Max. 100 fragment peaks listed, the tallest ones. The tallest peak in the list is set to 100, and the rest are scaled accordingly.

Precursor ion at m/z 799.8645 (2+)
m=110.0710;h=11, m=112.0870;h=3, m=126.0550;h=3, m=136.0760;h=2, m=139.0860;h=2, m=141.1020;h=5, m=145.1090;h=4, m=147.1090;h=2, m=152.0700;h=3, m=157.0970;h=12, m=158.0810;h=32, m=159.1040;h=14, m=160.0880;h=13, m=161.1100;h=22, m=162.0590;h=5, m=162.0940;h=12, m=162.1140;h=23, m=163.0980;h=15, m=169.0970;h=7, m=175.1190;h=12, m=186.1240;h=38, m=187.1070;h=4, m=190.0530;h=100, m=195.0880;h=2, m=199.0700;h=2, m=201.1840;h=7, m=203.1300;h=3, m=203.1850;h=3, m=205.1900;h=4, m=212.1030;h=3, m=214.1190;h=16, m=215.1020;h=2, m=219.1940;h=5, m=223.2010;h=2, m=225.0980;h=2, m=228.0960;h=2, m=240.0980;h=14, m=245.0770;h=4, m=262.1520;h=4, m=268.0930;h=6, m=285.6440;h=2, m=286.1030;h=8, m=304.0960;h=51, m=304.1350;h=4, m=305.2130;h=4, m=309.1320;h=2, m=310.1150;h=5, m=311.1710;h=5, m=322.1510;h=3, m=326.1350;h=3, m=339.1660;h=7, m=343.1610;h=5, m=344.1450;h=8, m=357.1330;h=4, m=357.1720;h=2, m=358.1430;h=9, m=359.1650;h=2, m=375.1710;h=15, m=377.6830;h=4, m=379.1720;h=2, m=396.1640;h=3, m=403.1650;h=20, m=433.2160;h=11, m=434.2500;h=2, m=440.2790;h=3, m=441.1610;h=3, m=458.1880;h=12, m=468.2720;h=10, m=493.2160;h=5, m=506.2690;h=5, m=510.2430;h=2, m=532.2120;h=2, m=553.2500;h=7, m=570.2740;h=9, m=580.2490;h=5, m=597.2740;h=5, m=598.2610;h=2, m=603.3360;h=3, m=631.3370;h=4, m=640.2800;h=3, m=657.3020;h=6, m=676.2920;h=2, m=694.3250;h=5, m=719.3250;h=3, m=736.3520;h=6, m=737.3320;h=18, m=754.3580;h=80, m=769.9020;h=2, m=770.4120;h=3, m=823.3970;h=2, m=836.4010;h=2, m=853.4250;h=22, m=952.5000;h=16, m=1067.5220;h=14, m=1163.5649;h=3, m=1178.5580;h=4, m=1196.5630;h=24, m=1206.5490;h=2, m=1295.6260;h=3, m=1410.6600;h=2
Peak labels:
| m/z | ion |
|---|---|
| 175.1190 | y1 |
| 262.1520 | y2 |
| 433.2160 | y4 |
| 570.2740 | y5 |
| 657.3020 | y6 |
| 754.3580 | y7 |
| 377.6830 | y7^2 |
| 853.4250 | y8 |
| 952.5000 | y9 |
| 1067.5220 | y10 |
| 1196.5630 | y11 |
| 1295.6260 | y12 |
| 190.0530 | b1 |
| 304.0960 | b2 |
| 403.1650 | b3 |
| 532.2120 | b4 |
| 359.1650 | y3-NH3 |
| 553.2500 | y5-NH3 |
| 640.2800 | y6-NH3 |
| 736.3520 | y7-H2O |
| 737.3320 | y7-NH3 |
| 836.4010 | y8-NH3 |
| 1178.5580 | y11-H2O |
| 240.0980 | b2-CH4SO |
| 339.1660 | b3-CH4SO |
| 162.0590 | a1 |
| 375.1710 | a3 |
| 186.1240 | int. NV-CO |
| 187.1070 | int. DV-CO |
| 195.0880 | int. HG |
| 214.1190 | int. NV |
| 215.1020 | int. DV |
| 225.0980 | int. SH |
| 245.0770 | int. ED |
| 309.1320 | int. HGN |
| 322.1510 | int. PSH |
| 326.1350 | int. VED-H2O |
| 343.1610 | int. NVE |
| 344.1450 | int. VED |
| 379.1720 | int. PSHG |
| 396.1640 | int. SHGN |
| 458.1880 | int. NVED |
| 493.2160 | int. PSHGN |
| 580.2490 | int. PSHGNS |
| 110.0710 | imm H |
| 112.0870 | imm R-NH3 |
Suggested sequence: [Acetyl]-M[Oxidation]NVEDVVPSHGNSR
Posterior probability: 99%
Close rivals: n/a
Elemental formula: C64H103N21O25S; Calculated mass: 1597.7155 Da; Explained intensity: 65%; Bond coverage: 12 of 13; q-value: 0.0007; From protein: Uncharacterized protein (PTTT1_LOCUS49118, A0A8J9XCA2); Location: 1-14; Taxon: Phaeodactylum tricornutum; Measured neutral mass: 1597.714 Da; Order not shown by the fragments: G11-N12

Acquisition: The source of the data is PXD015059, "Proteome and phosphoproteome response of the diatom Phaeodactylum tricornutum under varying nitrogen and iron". Sample from Phaeodactylum tricornutum. Sample details: material: cells. Enzymatic digestion was performed using trypsin. Measurements were performed with LTQ Orbitrap Velos as the instrument.